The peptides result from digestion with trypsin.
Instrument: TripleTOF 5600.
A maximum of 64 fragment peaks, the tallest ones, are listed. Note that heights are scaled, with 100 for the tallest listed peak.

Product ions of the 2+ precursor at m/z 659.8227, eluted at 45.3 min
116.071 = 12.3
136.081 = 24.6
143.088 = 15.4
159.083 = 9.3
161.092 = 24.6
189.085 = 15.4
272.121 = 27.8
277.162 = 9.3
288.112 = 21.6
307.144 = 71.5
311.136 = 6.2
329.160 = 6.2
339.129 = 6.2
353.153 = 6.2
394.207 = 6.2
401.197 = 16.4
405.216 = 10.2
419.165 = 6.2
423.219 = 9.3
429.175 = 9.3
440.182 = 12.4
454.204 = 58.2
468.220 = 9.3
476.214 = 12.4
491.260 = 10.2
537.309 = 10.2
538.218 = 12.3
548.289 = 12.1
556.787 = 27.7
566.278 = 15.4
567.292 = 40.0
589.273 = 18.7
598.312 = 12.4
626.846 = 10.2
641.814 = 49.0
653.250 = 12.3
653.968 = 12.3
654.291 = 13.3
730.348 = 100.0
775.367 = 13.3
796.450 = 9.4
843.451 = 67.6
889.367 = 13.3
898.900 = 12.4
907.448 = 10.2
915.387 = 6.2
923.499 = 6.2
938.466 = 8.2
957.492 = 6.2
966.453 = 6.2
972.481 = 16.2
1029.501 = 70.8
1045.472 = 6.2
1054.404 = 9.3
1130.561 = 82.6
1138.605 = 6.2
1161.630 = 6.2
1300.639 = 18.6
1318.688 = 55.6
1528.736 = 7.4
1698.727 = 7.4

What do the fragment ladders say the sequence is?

The precursor ion at m/z 659.8227 carries charge 2+, so its neutral mass is 1317.631 Da.

y-ion series, C-terminus onward, starting at 19.018 (water plus a proton):
y2 307.144: +288.126 = tentatively C(+57.02) + K, order unknown
y3 454.204: +147.060 = F
y4 567.292: +113.088 = L/I
y5 730.348: +163.056 = Y
y6 843.451: +113.103 = L/I
y7 972.481: +129.030 = E
y8 1029.501: +57.020 = G
y9 1130.561: +101.060 = T
Last y ion to MH+: 188.08 = tentatively G + M, or S + T, order unknown

b series, N-terminal residue first, counted from a proton (1.007):
b2 189.085: +188.078 = tentatively G + M, or S + T, order unknown
b? 589.273: +400.188 = a gap, not read here

That gives [188.078 Da]TGELYLF[288.126 Da]; these steps do not settle the rest. I and L are not distinguished.

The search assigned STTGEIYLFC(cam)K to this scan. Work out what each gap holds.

188.078: ST, 188.080 by calculation
288.126: C(cam)K, 288.126 by calculation
The peptide's calculated mass is 1317.627 Da.

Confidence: confident
Labelled peaks: a2+ at 161.092 | b2+ at 189.085 | b3-H2O+ at 272.121 | y2+ at 307.144 | int(TGEI) at 401.197 | y3+ at 454.204 | y4+ at 567.292 | b6+ at 589.273 | y5+ at 730.348 | y6+ at 843.451 | y7+ at 972.481 | y8+ at 1029.501 | y9+ at 1130.561